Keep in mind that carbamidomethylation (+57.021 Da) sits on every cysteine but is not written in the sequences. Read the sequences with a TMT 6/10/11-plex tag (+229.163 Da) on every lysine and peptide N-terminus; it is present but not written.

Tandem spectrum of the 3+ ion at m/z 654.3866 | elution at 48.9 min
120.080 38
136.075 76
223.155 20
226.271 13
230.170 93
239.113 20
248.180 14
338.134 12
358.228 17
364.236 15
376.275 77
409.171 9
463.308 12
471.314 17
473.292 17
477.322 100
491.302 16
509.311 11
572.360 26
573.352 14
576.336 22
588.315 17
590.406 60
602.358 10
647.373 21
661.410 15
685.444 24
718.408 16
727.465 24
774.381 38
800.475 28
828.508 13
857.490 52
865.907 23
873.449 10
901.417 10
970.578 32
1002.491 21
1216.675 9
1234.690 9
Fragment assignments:
- immonium Y, 136.075
- cleaved tag, 230.170
- int TH, 239.113
- b1, 358.228
- y4++, 364.236
- y1, 376.275
- b2, 471.314
- y2, 477.322
- b3, 572.360
- y3, 590.406
- b4, 685.444
- y4, 727.465
- b5, 800.475
- y5, 828.508
- b6, 857.490
- b7, 970.578
- b9-H2O, 1216.675
- b9, 1234.690
ID: QLTLN(deam)GIYTHITK
Estimated confidence: 0.99
Molecular formula: C84[13C]8H151N19[15N]2O25; Monoisotopic mass: 1960.1399 Da; Mass error: -1.0 ppm; Matched intensity: 65%; Bond coverage: 12 of 12; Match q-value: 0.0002; Protein match: Forkhead box protein K2 (FOXK2, Q01167); Neutral mass: 1960.138 Da; Stretches of unproven order: none

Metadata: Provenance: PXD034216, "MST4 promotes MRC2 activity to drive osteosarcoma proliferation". The sample is from Homo sapiens. Sample details: strain: SaOS-2; material: osteosarcoma cells; tmt mix: MST4 overexpression and empty vector control, three replicates each. The digestion used trypsin. Acquisition: HCD on Orbitrap Fusion.